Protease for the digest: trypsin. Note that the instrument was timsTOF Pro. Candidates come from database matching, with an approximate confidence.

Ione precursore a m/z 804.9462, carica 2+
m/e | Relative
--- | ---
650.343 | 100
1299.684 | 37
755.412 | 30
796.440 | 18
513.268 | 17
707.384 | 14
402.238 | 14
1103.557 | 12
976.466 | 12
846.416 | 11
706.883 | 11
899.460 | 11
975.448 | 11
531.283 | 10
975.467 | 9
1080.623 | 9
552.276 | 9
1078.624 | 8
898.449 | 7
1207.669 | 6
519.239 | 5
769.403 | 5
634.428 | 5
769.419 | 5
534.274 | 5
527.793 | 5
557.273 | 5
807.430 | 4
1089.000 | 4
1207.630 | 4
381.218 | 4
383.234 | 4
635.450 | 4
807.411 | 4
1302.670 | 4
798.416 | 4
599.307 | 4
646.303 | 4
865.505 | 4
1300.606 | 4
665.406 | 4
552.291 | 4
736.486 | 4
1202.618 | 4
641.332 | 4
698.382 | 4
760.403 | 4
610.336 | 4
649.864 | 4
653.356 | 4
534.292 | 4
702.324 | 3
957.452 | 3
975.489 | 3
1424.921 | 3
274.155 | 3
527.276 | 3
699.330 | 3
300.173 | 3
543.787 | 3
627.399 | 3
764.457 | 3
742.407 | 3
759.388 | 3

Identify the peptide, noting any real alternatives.
VPIPVKESIDEPSAK [firm]

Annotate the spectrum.
402.238 -> y4, 513.268 -> y5-H2O, 531.283 -> y5, 552.276 -> y10^2, 634.428 -> b6, 641.332 -> y12-H2O^2, 646.303 -> y6, 650.343 -> y12^2, 698.382 -> y13-NH3^2, 706.883 -> y13^2, 707.384 -> y13^2 isotope, 755.412 -> y14^2, 759.388 -> y7, 796.440 -> precursor-NH3^2, 846.416 -> y8, 957.452 -> y9-H2O, 975.467 -> y9, 1078.624 -> b10, 1103.557 -> y10, 1202.618 -> y11, 1207.669 -> b11, 1299.684 -> y12

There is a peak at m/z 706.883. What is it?
The annotation at m/z 706.883 is y13^2, which stands for the last 13 residues (IPVKESIDEPSAK), charge 2+.

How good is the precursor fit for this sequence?
Calculated m/z 804.9458 implies an error of +0.5 ppm.